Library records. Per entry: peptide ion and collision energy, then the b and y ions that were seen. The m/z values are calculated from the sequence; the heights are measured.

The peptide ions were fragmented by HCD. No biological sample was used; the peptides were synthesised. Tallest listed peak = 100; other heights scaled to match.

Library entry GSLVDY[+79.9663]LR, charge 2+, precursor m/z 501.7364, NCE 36
145.061[4.0][b2+] 175.119[17.0][y1+] 258.145[7.0][b3+] 288.203[5.0][y2+]
373.168[2.0][y5++] 531.233[29.0][y3+] 646.260[100.0][y4+] 745.328[77.0][y5+]
858.412[8.0][y6+]

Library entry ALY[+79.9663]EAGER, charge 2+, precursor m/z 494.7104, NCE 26
175.119[4.0][y1+] 185.128[22.0][b2+] 304.162[2.0][y2+] 361.183[14.0][y3+]
428.158[13.0][b3+] 432.220[17.0][y4+] 459.192[48.0][y7++] 557.201[5.0][b4+]
561.263[23.0][y5+] 628.238[2.0][b5+] 804.292[100.0][y6+] 917.376[4.0][y7+]

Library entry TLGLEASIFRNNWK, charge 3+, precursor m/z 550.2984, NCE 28
147.113[2.0][y1+] 215.139[13.0][b2+] 272.160[4.0][b3+] 333.192[1.0][y2+]
532.785[2.0][y8++] 568.304[5.0][y9++] 632.825[12.0][y10++] 689.367[6.0][y11++]
717.878[100.0][y12++] 774.420[4.0][y13++] 864.448[2.0][y6+] 1064.564[1.0][y8+]

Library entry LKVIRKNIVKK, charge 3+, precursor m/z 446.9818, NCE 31
147.113[11.0][y1+] 242.186[9.0][b2+] 275.208[8.0][y2+] 341.255[3.0][b3+]
374.276[2.0][y3+] 426.793[3.0][b7++] 443.303[2.0][y7++] 483.335[1.0][b8++]
499.845[14.0][y8++] 532.869[4.0][b9++] 549.380[100.0][y9++] 596.916[3.0][b10++]
613.427[33.0][y10++] 852.578[2.0][b7+] 1064.730[1.0][b9+]

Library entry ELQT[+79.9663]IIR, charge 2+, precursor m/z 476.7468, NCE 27
175.119[54.0][y1+] 243.134[13.0][b2+] 288.203[100.0][y2+] 355.683[28.0][y5++]
371.193[3.0][b3+] 401.287[32.0][y3+] 412.225[14.0][y6++] 582.301[14.0][y4+]
710.360[19.0][y5+]

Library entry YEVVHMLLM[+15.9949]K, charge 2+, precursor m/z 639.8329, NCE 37
147.113[23.0][y1+] 293.113[100.0][b2+] 294.148[14.0][y2+] 392.182[14.0][b3+]
394.712[5.0][y6++] 407.232[15.0][y3+] 520.316[5.0][y4+] 628.309[9.0][b5+]
651.357[9.0][y5+] 759.349[12.0][b6+] 788.416[10.0][y6+] 872.433[5.0][b7+]
887.484[3.0][y7+]

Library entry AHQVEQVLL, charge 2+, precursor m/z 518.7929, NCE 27
132.102[8.0][y1+] 209.103[2.0][b2+] 245.186[25.0][y2+] 283.140[2.0][b5++]
337.162[4.0][b3+] 347.169[18.0][b6++] 396.704[19.0][b7++] 436.230[6.0][b4+]
453.246[2.0][b8++] 565.273[8.0][b5+] 693.331[52.0][b6+] 792.400[100.0][b7+]
905.484[12.0][b8+]

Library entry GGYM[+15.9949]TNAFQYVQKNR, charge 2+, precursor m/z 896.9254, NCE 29
175.119[22.0][y1+] 278.114[62.0][b3+] 289.162[44.0][y2+] 417.257[41.0][y3+]
425.149[33.0][b4+] 526.197[10.0][b5+] 541.791[3.0][y8++] 545.315[81.0][y4+]
577.309[2.0][y9++] 634.331[16.0][y10++] 640.240[6.0][b6+] 644.384[48.0][y5+]
684.855[31.0][y11++] 711.277[18.0][b7+] 758.372[32.0][y12++] 807.447[77.0][y6+]
839.904[18.0][y13++] 858.345[10.0][b8+] 868.415[5.0][y14++] 935.506[79.0][y7+]
986.404[6.0][b9+] 1082.574[100.0][y8+] 1149.467[7.0][b10+] 1153.611[58.0][y9+]
1248.535[6.0][b11+] 1267.654[54.0][y10+] 1368.702[55.0][y11+] 1504.689[2.0][b13+]
1515.737[3.0][y12+] 1618.732[3.0][b14+]

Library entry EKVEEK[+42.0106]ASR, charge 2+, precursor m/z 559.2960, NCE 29
175.119[6.0][y1+] 258.145[13.0][b2+] 262.151[9.0][y2+] 333.188[15.0][y3+]
357.213[30.0][b3+] 430.727[4.0][y7++] 486.256[7.0][b4+] 494.775[32.0][y8++]
503.294[24.0][y4+] 615.298[3.0][b5+] 632.336[34.0][y5+] 761.379[83.0][y6+]
785.404[1.0][b6+] 860.447[100.0][y7+]

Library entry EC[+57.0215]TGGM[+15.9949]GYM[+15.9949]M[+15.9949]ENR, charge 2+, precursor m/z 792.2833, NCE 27
175.119[15.0][y1+] 289.162[27.0][y2+] 290.081[32.0][b2+] 391.128[12.0][b3+]
418.204[21.0][y3+] 448.150[5.0][b4+] 505.171[2.0][b5+] 540.201[20.0][y8++]
565.240[43.0][y4+] 568.712[16.0][y9++] 597.223[29.0][y10++] 647.747[80.0][y11++]
652.207[8.0][b6+] 712.275[56.0][y5+] 727.762[14.0][y12++] 872.291[5.0][b8+]
875.339[24.0][y6+] 932.360[100.0][y7+] 1019.327[2.0][b9+] 1079.396[18.0][y8+]
1136.417[29.0][y9+] 1193.438[39.0][y10+] 1294.486[34.0][y11+]